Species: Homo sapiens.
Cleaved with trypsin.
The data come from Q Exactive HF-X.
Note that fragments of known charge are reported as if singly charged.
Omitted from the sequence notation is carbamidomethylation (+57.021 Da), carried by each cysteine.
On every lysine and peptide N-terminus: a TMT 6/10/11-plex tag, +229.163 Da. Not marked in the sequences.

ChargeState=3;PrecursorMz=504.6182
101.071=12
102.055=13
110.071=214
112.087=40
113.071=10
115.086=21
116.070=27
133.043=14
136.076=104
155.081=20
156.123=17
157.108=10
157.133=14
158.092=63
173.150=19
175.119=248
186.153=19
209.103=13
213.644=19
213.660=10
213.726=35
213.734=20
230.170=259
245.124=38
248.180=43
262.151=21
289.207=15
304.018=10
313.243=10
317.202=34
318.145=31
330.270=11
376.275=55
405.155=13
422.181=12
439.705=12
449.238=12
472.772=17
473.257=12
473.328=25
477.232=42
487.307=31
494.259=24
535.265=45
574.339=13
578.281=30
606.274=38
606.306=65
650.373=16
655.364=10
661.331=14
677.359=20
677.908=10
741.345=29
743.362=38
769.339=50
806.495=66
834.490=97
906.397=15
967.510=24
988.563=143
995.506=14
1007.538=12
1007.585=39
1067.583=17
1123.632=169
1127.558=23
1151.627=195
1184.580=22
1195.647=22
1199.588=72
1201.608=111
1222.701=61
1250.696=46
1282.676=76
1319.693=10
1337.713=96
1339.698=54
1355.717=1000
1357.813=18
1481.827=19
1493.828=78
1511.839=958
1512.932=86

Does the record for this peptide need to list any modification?
None to report.

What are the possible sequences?
SCKPGYVSR
Certainty: secure

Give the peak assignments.
1511.839: parent, 230.170: cleaved tag, 175.119: y1, 1151.627: b6, 1123.632: a6, 988.563: b5, 136.076: Imm-Y, 834.490: b3, 806.495: a3, 158.092: y1-NH3, 1222.701: a7, 1250.696: b7, 477.232: b2, 112.087: Imm-R-NH3, 245.124: y2-NH3, 317.202: b1, 318.145: int PGY, 1195.647: y8, 262.151: y2, 289.207: a1, 661.331: y6-NH3, 133.043: Imm-C(cam), 449.238: a2, 157.108: y1-H2O

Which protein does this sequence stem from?
Beta-2-glycoprotein 1 (APOH, P02749), residues 50 to 58.

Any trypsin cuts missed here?
Missed cleavages: none.